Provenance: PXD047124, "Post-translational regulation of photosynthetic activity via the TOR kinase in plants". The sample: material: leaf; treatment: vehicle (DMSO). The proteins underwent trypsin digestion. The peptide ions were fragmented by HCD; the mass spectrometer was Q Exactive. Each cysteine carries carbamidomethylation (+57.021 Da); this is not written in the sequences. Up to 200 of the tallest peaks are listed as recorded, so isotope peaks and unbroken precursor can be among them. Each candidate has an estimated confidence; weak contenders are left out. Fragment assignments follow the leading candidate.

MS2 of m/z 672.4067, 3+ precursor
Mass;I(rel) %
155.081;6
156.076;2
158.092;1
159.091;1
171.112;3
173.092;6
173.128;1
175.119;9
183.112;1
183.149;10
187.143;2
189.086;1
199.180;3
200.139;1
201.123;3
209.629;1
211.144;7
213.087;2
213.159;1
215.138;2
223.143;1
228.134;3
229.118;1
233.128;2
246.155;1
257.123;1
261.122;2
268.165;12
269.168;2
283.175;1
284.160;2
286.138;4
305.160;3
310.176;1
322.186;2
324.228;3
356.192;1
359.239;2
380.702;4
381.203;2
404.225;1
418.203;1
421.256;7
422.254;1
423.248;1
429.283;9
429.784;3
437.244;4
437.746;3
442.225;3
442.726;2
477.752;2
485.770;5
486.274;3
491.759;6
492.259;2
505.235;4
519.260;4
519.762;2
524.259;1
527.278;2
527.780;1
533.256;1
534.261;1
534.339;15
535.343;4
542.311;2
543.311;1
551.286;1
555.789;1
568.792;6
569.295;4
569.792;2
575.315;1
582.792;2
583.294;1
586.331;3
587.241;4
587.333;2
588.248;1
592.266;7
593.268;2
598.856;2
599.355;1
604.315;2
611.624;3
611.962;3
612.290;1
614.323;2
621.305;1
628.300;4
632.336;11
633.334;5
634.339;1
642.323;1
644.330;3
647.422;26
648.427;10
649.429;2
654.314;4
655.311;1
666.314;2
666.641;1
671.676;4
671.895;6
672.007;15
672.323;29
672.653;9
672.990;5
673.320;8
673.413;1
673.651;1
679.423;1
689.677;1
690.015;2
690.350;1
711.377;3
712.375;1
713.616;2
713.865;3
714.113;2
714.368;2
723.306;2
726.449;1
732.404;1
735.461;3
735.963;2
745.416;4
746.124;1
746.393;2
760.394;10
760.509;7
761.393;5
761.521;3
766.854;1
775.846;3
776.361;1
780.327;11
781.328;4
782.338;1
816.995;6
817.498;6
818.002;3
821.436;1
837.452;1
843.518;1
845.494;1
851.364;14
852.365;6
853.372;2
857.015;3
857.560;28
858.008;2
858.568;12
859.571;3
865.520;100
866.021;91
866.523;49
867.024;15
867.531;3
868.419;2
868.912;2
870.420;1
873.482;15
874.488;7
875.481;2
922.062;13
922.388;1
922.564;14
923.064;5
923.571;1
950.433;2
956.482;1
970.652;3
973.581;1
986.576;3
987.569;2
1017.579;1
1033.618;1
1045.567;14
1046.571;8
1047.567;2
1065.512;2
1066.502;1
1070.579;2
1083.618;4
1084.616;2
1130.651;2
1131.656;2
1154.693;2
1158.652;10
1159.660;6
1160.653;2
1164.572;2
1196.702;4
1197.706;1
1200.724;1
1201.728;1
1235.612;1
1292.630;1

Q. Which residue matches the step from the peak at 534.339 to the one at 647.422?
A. The match is leucine or isoleucine (L/I): gap 113.083, residue mass 113.084.

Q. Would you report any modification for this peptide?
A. No, there is none to report.

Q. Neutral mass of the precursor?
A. The value is 2014.198 Da, the product of (m/z − 1.00728) and 3.

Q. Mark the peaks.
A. 175.119 = y1 +R | 322.186 = y2 +F | 421.256 = y3 +V | 534.339 = y4 +I | 647.422 = y5 +I | 760.509 = y6 +I | 857.560 = y7 +P | 429.283 = y7^2 | 970.652 = y8 +I | 1200.724 = y10 +TE | 735.461 = y12^2 +IR | 816.995 = y13^2 +Y | 865.520 = y14^2 +P | 922.062 = y15^2 +L | 173.092 = b2 +AT | 1045.567 = b9 | 1158.652 = b10 +I | 158.092 = y1-NH3 | 305.160 = y2-NH3 | 404.225 = y3-NH3 | 857.015 = y14-NH3^2 | 155.081 = b2-H2O | 268.165 = b3-H2O | 1130.651 = a10 | 183.149 = int(LP-CO) | 187.143 = int(TL-CO) | 211.144 = int(LP) | 213.159 = int(IV) | 215.138 = int(TL) | 233.128 = int(PY-CO) | 261.122 = int(PY) | 324.228 = int(IPI) | 760.394 = int(PYIRTE) | 269.168 = b3-H2O isotope | 429.784 = y7^2 isotope | 535.343 = y4 isotope | 648.427 = y5 isotope | 649.429 = y5 2nd isotope | 735.963 = y12^2 isotope | 761.393 = int(PYIRTE) isotope | 817.498 = y13^2 isotope | 818.002 = y13^2 2nd isotope | 858.568 = y7 isotope | 859.571 = y7 2nd isotope | 866.021 = y14^2 isotope | 866.523 = y14^2 2nd isotope | 867.024 = y14^2 3rd isotope | 922.564 = y15^2 isotope | 923.064 = y15^2 2nd isotope | 923.571 = y15^2 3rd isotope | 1046.571 = b9 isotope | 1047.567 = b9 2nd isotope | 1131.656 = a10 isotope | 1159.660 = b10 isotope | 1201.728 = y10 isotope

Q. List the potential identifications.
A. ATLPYIRTEIPIIIVFR
Reliability: 0.99

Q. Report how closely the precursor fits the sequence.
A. We calculate m/z 672.4066, so the error is +0.2 ppm.

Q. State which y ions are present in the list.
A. y1, y2, y3, y4, y5, y6, y7, y8, y10, y12, y13, y14 and y15.

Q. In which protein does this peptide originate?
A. DNA-directed RNA polymerase subunit beta (LOC104216839, A0A1U7VTM5, Nicotiana sylvestris), residues 262 to 278; the same sequence is also encoded elsewhere (other genes: 3).